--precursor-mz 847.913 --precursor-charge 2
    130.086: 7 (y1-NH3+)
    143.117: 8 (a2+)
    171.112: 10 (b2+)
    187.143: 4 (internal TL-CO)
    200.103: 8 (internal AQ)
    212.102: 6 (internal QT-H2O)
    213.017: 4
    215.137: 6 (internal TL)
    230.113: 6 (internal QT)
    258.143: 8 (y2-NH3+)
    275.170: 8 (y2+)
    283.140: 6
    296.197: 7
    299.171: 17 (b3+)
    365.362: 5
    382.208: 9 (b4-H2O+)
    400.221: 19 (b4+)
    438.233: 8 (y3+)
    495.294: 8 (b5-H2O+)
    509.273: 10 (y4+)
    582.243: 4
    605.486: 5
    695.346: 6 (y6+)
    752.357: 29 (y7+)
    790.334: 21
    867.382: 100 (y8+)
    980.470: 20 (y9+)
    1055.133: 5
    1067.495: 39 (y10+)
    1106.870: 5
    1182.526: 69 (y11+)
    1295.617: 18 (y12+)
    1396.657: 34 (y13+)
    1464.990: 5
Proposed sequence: VAQTLDSIN(+0.98)GGEAYQK - almost certain
Modifications: deamidation on N9 | Elemental formula: C72H115N19O28 | Monoisotopic mass: 1693.8159 Da | Intensity explained: 87% | Bond coverage: 12 of 15 | From protein: Glutamate--cysteine ligase (gshA, Q8X900) | Neutral mass: 1693.811 Da

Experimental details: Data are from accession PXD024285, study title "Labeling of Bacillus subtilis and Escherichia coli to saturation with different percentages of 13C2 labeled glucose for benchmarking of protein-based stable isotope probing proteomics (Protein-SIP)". Species listed for the study: Escherichia coli and Bacillus subtilis subsp. subtilis 6051-HGW. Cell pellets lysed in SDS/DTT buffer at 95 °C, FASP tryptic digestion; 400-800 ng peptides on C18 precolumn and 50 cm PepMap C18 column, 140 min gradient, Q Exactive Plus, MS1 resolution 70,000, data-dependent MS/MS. Experimental condition: strain: K12; material: cells; medium: M9 minimal medium with glucose; treatment: glucose-2-13C labeling; dose: 0% 13C2 glucose (natural abundance). Proteins were proteolysed with trypsin. Measured on Q Exactive Plus (HCD).